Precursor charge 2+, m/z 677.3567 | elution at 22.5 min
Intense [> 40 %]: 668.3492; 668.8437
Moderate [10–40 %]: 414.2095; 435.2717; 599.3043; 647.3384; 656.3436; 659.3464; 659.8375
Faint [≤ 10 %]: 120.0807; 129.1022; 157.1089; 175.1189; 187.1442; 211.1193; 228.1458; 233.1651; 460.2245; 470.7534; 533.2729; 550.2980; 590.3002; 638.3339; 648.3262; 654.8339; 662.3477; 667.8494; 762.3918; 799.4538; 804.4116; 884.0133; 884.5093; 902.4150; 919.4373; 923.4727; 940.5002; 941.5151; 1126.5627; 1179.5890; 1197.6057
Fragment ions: 175.1189 is y1 +R; 435.2717 is y3 +FL; 550.2980 is y4 +D; 940.5002 is y7 +FSR; 470.7534 is y7++; 1126.5627 is y9 +AD; 228.1458 is b2 +AR; 414.2095 is b4 +AD; 804.4116 is b7 +FSR; 919.4373 is b8 +D; 460.2245 is b8++; 1179.5890 is b10 +FL; 590.3002 is b10++; 157.1089 is y1-H2O; 533.2729 is y4-NH3; 923.4727 is y7-NH3; 211.1193 is b2-NH3; 902.4150 is b8-NH3; 668.3492 is precursor-H2O++; 668.8437 is precursor-NH3++; 120.0807 is Imm-F
Best hit: ARADFSRDFLR - confident, 99%
Molecular formula: C59H92N20O17
Monoisotopic mass: 1352.6949 Da
Mass error: +2.9 ppm
Explained intensity: 64%
Bond coverage: 5 of 10
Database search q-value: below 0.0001
Organism: Akkermansia muciniphila
Observed mass: 1352.699 Da

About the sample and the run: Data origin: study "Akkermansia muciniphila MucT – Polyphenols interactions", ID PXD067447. Source species: Akkermansia muciniphila ATCC BAA-835. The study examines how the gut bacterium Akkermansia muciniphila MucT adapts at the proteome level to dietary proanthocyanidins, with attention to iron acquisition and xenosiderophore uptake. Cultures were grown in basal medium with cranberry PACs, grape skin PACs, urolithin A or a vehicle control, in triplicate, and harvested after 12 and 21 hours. Conditions of this sample: strain: MucT (ATCC BAA-835); material: cells; medium: basal medium; treatment: vehicle control; time: 21 h. The digesting enzyme was trypsin. Recorded with HCD fragmentation (instrument: Orbitrap Exploris 480).